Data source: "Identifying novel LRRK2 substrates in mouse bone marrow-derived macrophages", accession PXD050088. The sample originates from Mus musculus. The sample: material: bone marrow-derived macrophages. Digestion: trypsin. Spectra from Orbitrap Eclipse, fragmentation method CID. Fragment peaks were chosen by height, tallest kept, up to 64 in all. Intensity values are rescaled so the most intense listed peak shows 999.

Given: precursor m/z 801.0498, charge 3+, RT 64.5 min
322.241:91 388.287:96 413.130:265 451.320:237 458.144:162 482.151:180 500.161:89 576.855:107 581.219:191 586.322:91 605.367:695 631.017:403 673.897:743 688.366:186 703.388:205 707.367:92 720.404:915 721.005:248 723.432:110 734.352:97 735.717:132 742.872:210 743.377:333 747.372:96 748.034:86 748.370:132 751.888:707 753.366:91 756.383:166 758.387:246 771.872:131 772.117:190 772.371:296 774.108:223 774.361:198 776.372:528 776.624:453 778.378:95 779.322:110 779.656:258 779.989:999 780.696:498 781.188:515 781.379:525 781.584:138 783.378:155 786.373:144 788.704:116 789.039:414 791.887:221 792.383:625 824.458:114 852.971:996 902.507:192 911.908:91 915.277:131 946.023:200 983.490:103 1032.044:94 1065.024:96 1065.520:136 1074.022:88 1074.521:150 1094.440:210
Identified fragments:
m/z 720.404: y6
m/z 576.855: y7^2+
m/z 605.367: y8^2+
m/z 673.897: y9^2+
m/z 723.432: y10^2+
m/z 824.458: y12^2+
m/z 852.971: y13^2+
m/z 902.507: y14^2+
m/z 946.023: y15^2+
m/z 1032.044: y17^2+
m/z 688.366: y17^3+
m/z 413.130: b4-H3PO4
m/z 500.161: b5-H3PO4
m/z 1094.440: b11-H3PO4
m/z 792.383: b13-H3PO4^2+
m/z 983.490: b17-H3PO4^2+
m/z 1065.024: b18-H3PO4^2+
m/z 1065.520: b18-H3PO4^2+ isotope
Candidate peptides:
* [Acetyl]-S[Phospho]EGDSVGDSVHGK[TMTpro]PSVVYR	98%
Calculated mass: 2400.1283 Da
Error: -0.3 ppm
Explained intensity: 35%
From protein: Protein RER1 (Rer1, Q9CQU3)
Residues: 2-20
Organism: Mus musculus